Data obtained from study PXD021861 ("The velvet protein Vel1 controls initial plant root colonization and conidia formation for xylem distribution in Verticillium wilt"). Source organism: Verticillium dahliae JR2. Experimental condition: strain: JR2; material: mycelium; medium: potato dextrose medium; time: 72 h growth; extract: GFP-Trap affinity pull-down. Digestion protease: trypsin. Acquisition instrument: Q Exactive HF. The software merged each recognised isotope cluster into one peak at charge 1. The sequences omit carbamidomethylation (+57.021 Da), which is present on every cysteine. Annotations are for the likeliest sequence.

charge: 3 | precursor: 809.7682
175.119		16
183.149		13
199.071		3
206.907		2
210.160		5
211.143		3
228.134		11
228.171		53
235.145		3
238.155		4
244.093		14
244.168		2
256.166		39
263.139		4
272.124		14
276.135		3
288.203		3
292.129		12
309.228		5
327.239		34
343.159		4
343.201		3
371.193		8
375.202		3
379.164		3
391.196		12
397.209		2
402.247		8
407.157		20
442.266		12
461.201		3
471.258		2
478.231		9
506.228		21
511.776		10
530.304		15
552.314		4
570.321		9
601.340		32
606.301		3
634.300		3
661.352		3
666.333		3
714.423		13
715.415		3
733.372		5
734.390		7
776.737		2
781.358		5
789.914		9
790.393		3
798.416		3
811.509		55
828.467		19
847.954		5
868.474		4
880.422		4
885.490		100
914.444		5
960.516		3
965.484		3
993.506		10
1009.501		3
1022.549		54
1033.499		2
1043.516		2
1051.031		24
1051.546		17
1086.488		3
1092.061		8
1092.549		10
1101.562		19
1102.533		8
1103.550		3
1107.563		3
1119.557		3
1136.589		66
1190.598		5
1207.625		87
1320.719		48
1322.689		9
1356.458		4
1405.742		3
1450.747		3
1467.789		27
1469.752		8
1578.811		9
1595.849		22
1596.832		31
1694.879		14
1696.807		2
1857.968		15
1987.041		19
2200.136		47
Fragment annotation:
y1	175.119
y2	288.203
y3	402.247
y4	530.304
y5	601.340
y6	714.423
y7	828.467
y8	885.490
y9	1022.549
y9(2+)	511.776
y10	1136.589
y11	1207.625
y12	1320.719
y13	1467.789
y13(2+)	734.390
y14	1595.849
y14(2+)	798.416
y15(2+)	847.954
y16	1857.968
y18(2+)	993.506
y19(2+)	1051.031
y20	2200.136
b2	228.171
b3	327.239
b4	442.266
b6	570.321
b9	960.516
b13	1405.742
y8-17	868.474
y10-17	1119.557
y11-17	1190.598
y13-17	1450.747
y14-17	1578.811
y14-17(2+)	789.914
y20-17(2+)	1092.061
b2-18	210.160
b2-17	211.143
b3-18	309.228
b6-18	552.314
internal VQ	228.134
internal YV-28	235.145
internal DGA	244.093
internal YV	263.139
internal VDG	272.124
internal QF	276.135
internal GAY	292.129
internal VDGA	343.159
internal VQF	375.202
internal YVQ	391.196
internal DGAY	407.157
Best candidate: VKVDGAYVQFLANHGNLAQNIR (99%)
Modifications: none; Theoretical neutral mass: 2426.2819 Da; Share of listed intensity explained: 71%; Backbone bonds with an ion: 19 of 21; Source protein: Uncharacterized protein (BJF96_g7221, A0A2J8BXG0); Protein positions: 190-211; Residues whose order the peaks leave open: V1-K2, G5-A6